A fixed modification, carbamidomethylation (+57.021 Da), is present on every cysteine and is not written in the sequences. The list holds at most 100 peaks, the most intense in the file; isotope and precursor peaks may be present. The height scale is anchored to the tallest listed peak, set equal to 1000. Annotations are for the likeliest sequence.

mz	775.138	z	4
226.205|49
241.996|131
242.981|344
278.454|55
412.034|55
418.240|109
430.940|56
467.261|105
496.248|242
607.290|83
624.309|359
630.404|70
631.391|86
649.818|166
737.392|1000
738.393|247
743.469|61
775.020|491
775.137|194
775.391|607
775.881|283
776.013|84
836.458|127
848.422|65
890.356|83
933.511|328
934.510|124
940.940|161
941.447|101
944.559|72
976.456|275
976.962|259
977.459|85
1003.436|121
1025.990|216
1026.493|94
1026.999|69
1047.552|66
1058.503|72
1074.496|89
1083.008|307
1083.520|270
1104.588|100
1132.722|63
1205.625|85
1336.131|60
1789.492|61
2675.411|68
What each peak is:
- 467.261: y8(2+)
- 496.248: y4
- 607.290: y5-NH3
- 624.309: y5
- 737.392: y6
- 738.393: y6 13C
- 775.137: precursor(4+)
- 775.391: precursor(4+) 13C
- 836.458: y7
- 890.356: b8
- 933.511: y8
- 934.510: y8 13C
- 940.940: b17(2+)
- 941.447: b17(2+) 13C
- 976.456: b18(2+)
- 976.962: b18(2+) 13C
- 977.459: b18(2+) 13C2
- 1003.436: b9
- 1025.990: b19(2+)
- 1026.493: b19(2+) 13C
- 1026.999: b19(2+) 13C2
- 1047.552: y9
- 1074.496: b20-NH3(2+)
- 1083.008: b20(2+)
- 1104.588: y20(2+)
Sequence: N[Deamidated]GKPM[Oxidation]DTELLSNPSHLEAVNPVLQGYTR
P(correct): 85%
Lower-ranked matches: another sequence or form 15%
Molecular formula: C133H213N37O46S
Matched intensity: 66%
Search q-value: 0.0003
Neutral mass: 3096.523 Da

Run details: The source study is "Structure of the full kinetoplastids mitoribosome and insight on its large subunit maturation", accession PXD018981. Species listed for the study: Leishmania tarentolae and Trypanosoma cruzi cruzi. Protein digestion was performed with trypsin. Instrument used: Q Exactive.